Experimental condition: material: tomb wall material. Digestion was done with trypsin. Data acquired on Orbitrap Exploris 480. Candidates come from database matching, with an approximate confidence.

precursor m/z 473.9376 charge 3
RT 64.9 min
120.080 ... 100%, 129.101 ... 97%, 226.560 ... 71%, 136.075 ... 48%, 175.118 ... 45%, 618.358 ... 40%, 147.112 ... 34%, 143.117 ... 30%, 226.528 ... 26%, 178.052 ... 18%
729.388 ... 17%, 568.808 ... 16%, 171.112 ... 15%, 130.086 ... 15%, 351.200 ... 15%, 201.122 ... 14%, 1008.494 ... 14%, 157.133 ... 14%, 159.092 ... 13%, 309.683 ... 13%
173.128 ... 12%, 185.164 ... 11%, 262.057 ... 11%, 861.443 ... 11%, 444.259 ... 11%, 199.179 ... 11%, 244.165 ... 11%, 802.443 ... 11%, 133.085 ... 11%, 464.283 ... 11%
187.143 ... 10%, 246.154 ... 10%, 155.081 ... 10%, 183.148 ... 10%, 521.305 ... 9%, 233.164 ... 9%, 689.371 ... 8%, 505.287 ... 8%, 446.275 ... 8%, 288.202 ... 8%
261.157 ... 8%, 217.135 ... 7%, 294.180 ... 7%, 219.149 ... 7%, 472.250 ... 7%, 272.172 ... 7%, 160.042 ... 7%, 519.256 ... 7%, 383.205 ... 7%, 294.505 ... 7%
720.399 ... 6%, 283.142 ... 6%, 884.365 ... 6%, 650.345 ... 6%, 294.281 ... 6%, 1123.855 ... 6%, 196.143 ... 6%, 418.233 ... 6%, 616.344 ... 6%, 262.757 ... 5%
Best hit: IGIKFDQPGLGFK
P(correct): 0.99
Other contenders: none in contention
Chemical formula: C68H106N16O17 | Monoisotopic mass: 1418.7922 Da | Error: -0.9 ppm | Explained intensity: 48% | Bonds covered: 9 of 12 | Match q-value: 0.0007 | Measured neutral mass: 1418.791 Da | Residues whose order the peaks leave open: I1-G2, K4-F5, D6-Q7
Identified fragments:
120.080 ... 100% [Imm-F], 129.101 ... 97% [y1-H2O], 226.560 ... 71% [none], 136.075 ... 48% [none], 175.118 ... 45% [none], 618.358 ... 40% [y6], 147.112 ... 34% [y1], 143.117 ... 30% [a2], 226.528 ... 26% [none], 178.052 ... 18% [none]
729.388 ... 17% [y7-NH3], 568.808 ... 16% [y10++], 171.112 ... 15% [b2], 130.086 ... 15% [y1-NH3], 351.200 ... 15% [y3], 201.122 ... 14% [none], 1008.494 ... 14% [none], 157.133 ... 14% [none], 159.092 ... 13% [none], 309.683 ... 13% [y6++]
173.128 ... 12% [none], 185.164 ... 11% [none], 262.057 ... 11% [none], 861.443 ... 11% [y8], 444.259 ... 11% [none], 199.179 ... 11% [none], 244.165 ... 11% [none], 802.443 ... 11% [b7], 133.085 ... 11% [none], 464.283 ... 11% [y4]
187.143 ... 10% [none], 246.154 ... 10% [none], 155.081 ... 10% [none], 183.148 ... 10% [none], 521.305 ... 9% [y5], 233.164 ... 9% [none], 689.371 ... 8% [none], 505.287 ... 8% [none], 446.275 ... 8% [y4-H2O], 288.202 ... 8% [none]
261.157 ... 8% [y5++], 217.135 ... 7% [none], 294.180 ... 7% [y2], 219.149 ... 7% [none], 472.250 ... 7% [int(PGLGF)], 272.172 ... 7% [none], 160.042 ... 7% [none], 519.256 ... 7% [int(KFDQ)], 383.205 ... 7% [none], 294.505 ... 7% [none]
720.399 ... 6% [none], 283.142 ... 6% [none], 884.365 ... 6% [none], 650.345 ... 6% [none], 294.281 ... 6% [none], 1123.855 ... 6% [none], 196.143 ... 6% [none], 418.233 ... 6% [none], 616.344 ... 6% [y11-H2O++], 262.757 ... 5% [none]